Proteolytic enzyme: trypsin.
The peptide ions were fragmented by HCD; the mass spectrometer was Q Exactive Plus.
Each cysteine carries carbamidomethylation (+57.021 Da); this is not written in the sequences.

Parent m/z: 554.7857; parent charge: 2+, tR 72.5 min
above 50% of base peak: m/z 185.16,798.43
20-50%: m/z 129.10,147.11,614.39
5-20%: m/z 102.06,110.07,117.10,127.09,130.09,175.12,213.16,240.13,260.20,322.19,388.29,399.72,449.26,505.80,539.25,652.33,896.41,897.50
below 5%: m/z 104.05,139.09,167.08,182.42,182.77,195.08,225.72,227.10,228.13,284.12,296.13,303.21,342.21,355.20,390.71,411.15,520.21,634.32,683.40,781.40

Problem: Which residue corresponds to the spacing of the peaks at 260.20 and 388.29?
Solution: Measured gap 128.09 versus residue mass 128.09: a match to lysine (K).

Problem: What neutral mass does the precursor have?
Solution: The neutral mass is 1107.557 Da, from (m/z − 1.00728) × 2.

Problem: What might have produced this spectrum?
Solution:
1. IVDS[+79.9663]PEKLK [confident]

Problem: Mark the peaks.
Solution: y1 (147.11), y2 (260.20), y3 (388.29), y5 (614.39), y7 (896.41), b2 (213.16), y1-H2O (129.10), y1-NH3 (130.09), y6-H3PO4 (683.40), y6-H3PO4²⁺ (342.21), y7-H3PO4 (798.43), y7-H3PO4²⁺ (399.72), y8-H3PO4 (897.50), y8-H3PO4²⁺ (449.26), a2 (185.16), prec-H3PO4²⁺ (505.80), internal-PE (227.10), internal-PEK (355.20), imm E (102.06)

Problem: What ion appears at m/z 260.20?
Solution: The peak at m/z 260.20 belongs to y2, i.e. the last 2 residues (LK), charge 1+.